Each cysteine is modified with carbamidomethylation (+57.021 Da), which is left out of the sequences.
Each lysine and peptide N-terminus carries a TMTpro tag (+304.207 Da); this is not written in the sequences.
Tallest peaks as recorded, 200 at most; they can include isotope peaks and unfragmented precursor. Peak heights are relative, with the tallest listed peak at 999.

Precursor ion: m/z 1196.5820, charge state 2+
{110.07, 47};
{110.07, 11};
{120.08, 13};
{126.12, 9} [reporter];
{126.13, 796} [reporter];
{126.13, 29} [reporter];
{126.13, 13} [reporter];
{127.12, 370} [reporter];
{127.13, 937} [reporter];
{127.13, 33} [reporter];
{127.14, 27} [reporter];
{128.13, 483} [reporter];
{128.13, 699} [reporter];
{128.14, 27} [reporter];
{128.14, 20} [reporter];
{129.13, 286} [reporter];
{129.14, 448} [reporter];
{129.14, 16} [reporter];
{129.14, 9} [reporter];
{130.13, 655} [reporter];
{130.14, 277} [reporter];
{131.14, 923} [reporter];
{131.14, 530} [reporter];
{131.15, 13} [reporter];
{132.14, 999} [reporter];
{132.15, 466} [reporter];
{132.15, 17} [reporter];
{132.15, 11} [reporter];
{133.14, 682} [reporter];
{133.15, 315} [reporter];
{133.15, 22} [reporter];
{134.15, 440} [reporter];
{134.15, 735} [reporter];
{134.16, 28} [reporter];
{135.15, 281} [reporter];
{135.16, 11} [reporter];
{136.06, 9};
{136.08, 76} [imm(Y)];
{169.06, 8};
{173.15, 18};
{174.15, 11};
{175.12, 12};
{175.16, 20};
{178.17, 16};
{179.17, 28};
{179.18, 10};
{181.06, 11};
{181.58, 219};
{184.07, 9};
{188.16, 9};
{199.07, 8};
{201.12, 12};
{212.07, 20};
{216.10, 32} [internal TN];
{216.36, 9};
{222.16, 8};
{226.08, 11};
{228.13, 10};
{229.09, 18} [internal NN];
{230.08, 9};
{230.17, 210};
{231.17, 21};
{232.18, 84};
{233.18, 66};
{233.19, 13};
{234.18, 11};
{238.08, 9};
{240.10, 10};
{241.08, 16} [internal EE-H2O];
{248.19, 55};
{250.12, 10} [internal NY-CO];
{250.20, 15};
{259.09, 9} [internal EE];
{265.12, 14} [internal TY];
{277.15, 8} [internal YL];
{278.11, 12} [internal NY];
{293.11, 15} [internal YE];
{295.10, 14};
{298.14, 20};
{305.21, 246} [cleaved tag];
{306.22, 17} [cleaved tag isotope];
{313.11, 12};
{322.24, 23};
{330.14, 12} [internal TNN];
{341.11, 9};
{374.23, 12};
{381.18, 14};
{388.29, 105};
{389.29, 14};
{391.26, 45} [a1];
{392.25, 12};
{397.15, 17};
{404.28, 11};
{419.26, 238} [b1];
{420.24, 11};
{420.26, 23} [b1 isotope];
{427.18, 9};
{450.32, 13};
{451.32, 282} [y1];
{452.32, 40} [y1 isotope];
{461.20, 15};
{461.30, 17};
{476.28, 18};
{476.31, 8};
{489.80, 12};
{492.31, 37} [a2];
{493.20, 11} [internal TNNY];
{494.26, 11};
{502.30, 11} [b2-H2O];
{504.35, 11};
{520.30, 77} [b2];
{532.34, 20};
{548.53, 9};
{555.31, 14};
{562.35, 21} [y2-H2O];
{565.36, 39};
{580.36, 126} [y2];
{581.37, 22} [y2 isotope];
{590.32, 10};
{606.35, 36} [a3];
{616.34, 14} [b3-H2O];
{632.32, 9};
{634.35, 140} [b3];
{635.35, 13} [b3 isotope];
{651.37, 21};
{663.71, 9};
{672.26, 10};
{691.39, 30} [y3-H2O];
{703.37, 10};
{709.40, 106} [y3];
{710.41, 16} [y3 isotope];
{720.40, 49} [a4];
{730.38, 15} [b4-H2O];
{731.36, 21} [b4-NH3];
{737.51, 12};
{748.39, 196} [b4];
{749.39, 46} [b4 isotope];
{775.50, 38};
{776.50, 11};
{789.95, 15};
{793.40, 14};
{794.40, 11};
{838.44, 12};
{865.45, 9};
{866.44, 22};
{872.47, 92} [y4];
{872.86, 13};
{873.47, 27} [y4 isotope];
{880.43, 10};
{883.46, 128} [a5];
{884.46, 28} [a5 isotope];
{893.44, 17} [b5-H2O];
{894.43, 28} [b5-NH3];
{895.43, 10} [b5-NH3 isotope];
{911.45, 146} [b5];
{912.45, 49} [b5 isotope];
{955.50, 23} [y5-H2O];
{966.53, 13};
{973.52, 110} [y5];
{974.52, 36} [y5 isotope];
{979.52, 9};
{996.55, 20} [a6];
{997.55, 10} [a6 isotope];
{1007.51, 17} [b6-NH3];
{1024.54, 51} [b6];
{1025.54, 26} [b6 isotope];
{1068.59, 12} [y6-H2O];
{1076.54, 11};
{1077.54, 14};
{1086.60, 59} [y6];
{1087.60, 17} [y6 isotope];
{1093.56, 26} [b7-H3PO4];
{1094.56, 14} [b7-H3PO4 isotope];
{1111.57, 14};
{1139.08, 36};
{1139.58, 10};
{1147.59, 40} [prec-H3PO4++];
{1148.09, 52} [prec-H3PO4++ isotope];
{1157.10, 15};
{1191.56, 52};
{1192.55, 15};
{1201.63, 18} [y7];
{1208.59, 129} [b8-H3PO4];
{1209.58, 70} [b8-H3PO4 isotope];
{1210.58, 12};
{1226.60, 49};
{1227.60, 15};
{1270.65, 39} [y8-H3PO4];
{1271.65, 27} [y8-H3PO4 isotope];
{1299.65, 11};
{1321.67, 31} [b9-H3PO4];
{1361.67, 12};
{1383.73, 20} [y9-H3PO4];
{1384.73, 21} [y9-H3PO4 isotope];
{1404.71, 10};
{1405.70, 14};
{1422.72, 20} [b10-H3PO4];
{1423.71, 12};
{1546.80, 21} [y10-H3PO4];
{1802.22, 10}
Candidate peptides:
1. NTNNYLS(+79.97)DITYEEK (98%)
Modified residues: phosphorylation on S7; Calculated monoisotopic mass: 2391.1492 Da; Explained intensity: 87%; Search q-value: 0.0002; Protein match: Leucine-rich repeat protein (PF3D7_0612200, C6KSW6); Protein positions: 595-608; Species: Plasmodium falciparum; Neutral mass: 2391.149 Da; Order taken from the database: none

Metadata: The specimen is from Plasmodium falciparum 3D7. The sample: strain: 3D7; material: schizonts; treatment: compound 2 for 2 h then washout for 15 min; extract: phosphopeptides (SMOAC TiO2 and Fe-NTA), high pH reversed-phase fraction; tmt mix: PKG-GFP control, pkg T695A and pkg T695E lines (rapamycin treated), 3 biological x 2 technical replicates; fraction: 4. For digestion, trypsin was used. Spectra from Orbitrap Eclipse, fragmentation method HCD.